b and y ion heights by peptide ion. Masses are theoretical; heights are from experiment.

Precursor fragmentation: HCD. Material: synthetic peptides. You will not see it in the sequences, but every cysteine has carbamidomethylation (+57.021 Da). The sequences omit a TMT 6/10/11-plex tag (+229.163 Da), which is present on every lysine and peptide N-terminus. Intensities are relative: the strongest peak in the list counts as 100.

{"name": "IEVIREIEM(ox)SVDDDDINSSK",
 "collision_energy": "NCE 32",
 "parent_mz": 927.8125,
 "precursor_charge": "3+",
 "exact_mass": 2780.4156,
 "mz": [343.254, 376.276, 420.779, 463.308, 472.297, 485.300, 550.340, 571.365, 606.363, 664.383, 679.881, 684.449, 772.931, 777.467, 830.445, 887.958, 892.494, 945.472, 1002.985, 1007.521, 1059.527, 1122.548, 1237.575, 1336.643],
 "relInt": [39, 67, 9, 45, 27, 9, 64, 12, 39, 100, 18, 12, 15, 73, 58, 64, 70, 42, 45, 48, 9, 45, 18, 9],
 "annotation": ["b1", "y1", "b5++", "y2", "b2", "b6++", "y3", "b3", "b8++", "y4", "b9++", "b4", "b11++", "y5", "b12++", "b13++", "y6", "b14++", "b15++", "y7", "b16++", "y8", "y9", "y10"]}

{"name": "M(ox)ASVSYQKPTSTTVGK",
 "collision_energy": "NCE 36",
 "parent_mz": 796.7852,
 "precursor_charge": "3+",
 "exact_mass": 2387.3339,
 "mz": [376.276, 377.206, 433.297, 448.243, 510.300, 532.366, 535.275, 633.413, 634.343, 685.381, 688.929, 721.375, 734.461, 752.959, 784.431, 821.493, 827.947, 834.490, 878.006, 884.439, 922.541, 927.540, 928.995, 971.057, 978.529, 1006.575, 1012.497, 1019.593, 1369.755, 1376.851, 1504.910, 1755.005, 1856.983],
 "relInt": [14, 10, 44, 5, 2, 18, 5, 20, 3, 23, 19, 5, 16, 13, 2, 21, 2, 12, 19, 2, 12, 14, 4, 16, 2, 31, 4, 100, 1, 4, 1, 1, 1],
 "annotation": ["y1", "b1", "y2", "b2", "y8++", "y3", "b3", "y4", "b4", "b8++", "y9++", "b5", "y5", "y10++", "b10++", "y6", "b11++", "y11++", "y12++", "b6", "y7", "y13++", "b13++", "y14++", "b14++", "y15++", "b7", "y8", "b8", "y9", "y10", "y12", "b13"]}

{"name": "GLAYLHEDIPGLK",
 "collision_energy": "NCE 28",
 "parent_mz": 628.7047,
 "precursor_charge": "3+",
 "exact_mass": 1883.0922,
 "mz": [322.221, 376.276, 442.763, 489.360, 507.285, 546.381, 564.798, 569.327, 621.340, 634.376, 643.434, 669.866, 698.377, 747.460, 756.518, 871.545, 884.519, 1000.588, 1128.589, 1241.673],
 "relInt": [10, 5, 13, 2, 15, 6, 100, 4, 63, 5, 97, 2, 2, 13, 5, 6, 1, 4, 1, 2],
 "annotation": ["y4++", "y1", "b6++", "y2", "b7++", "y3", "b8++", "y8++", "b9++", "b4", "y4", "b10++", "b11++", "b5", "y5", "y6", "b6", "y7", "b8", "b9"]}

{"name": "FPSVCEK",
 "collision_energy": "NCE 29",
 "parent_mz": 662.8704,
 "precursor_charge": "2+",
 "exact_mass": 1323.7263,
 "mz": [376.276, 377.239, 474.291, 474.755, 505.318, 561.323, 660.392, 665.349, 764.417, 820.422, 851.449, 948.502],
 "relInt": [12, 100, 2, 22, 5, 4, 7, 17, 6, 3, 6, 98],
 "annotation": ["y1", "b1", "b2", "y6++", "y2", "b3", "b4", "y3", "y4", "b5", "y5", "y6"]}

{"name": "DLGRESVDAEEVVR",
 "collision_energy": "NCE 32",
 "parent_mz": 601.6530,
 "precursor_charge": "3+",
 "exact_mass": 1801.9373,
 "mz": [175.119, 274.187, 336.206, 345.197, 373.256, 400.727, 444.243, 458.281, 493.777, 502.298, 515.303, 551.291, 586.809, 631.341, 651.330, 673.339, 702.378, 715.852, 729.881, 765.386, 814.920, 817.405, 916.473, 1003.505, 1132.548, 1301.653, 1430.696],
 "relInt": [53, 4, 17, 27, 18, 7, 6, 5, 5, 22, 12, 100, 9, 10, 29, 3, 74, 83, 50, 41, 19, 33, 7, 10, 7, 2, 2],
 "annotation": ["y1", "y2", "b4++", "b1", "y3", "b5++", "b6++", "b2", "b7++", "y4", "b3", "b8++", "b9++", "y5", "b10++", "y12++", "y6", "b11++", "y13++", "b12++", "b13++", "y7", "y8", "y9", "y10", "b10", "b11"]}

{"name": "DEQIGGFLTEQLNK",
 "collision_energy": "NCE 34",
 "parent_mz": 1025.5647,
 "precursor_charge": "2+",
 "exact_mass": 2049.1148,
 "mz": [345.197, 376.276, 474.240, 490.319, 602.298, 603.403, 715.382, 731.461, 772.404, 829.425, 860.504, 961.552, 976.494, 1074.636, 1089.578, 1190.625, 1221.704, 1278.725, 1319.668, 1335.747, 1447.727, 1448.831, 1560.811, 1576.890, 1674.854, 1705.932],
 "relInt": [56, 57, 56, 60, 100, 31, 58, 31, 23, 18, 16, 26, 27, 16, 18, 8, 5, 9, 9, 30, 7, 9, 4, 3, 1, 1],
 "annotation": ["b1", "y1", "b2", "y2", "b3", "y3", "b4", "y4", "b5", "b6", "y5", "y6", "b7", "y7", "b8", "b9", "y8", "y9", "b10", "y10", "b11", "y11", "b12", "y12", "b13", "y13"]}

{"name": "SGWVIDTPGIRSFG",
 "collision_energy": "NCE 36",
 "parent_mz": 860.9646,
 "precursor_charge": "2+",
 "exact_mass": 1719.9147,
 "mz": [317.202, 374.224, 466.241, 560.303, 579.325, 636.346, 659.371, 706.398, 733.399, 772.456, 834.447, 887.482, 949.474, 988.530, 1062.558, 1142.604, 1161.626, 1347.706, 1404.727],
 "relInt": [16, 16, 3, 30, 3, 3, 33, 11, 21, 16, 100, 75, 7, 16, 11, 5, 9, 4, 5],
 "annotation": ["b1", "b2", "y4", "b3", "y5", "y6", "b4", "b11++", "y7", "b5", "y8", "b6", "y9", "b7", "y10", "b9", "y11", "y12", "y13"]}

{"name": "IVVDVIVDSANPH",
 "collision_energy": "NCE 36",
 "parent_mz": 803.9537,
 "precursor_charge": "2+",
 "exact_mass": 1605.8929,
 "mz": [156.077, 253.130, 343.254, 367.172, 438.210, 442.323, 525.242, 541.391, 656.418, 755.486, 868.570, 967.639, 1082.666, 1169.698, 1240.735, 1354.778],
 "relInt": [68, 100, 29, 5, 3, 28, 7, 16, 63, 72, 52, 19, 23, 8, 4, 9],
 "annotation": ["y1", "y2", "b1", "y3", "y4", "b2", "y5", "b3", "b4", "b5", "b6", "b7", "b8", "b9", "b10", "b11"]}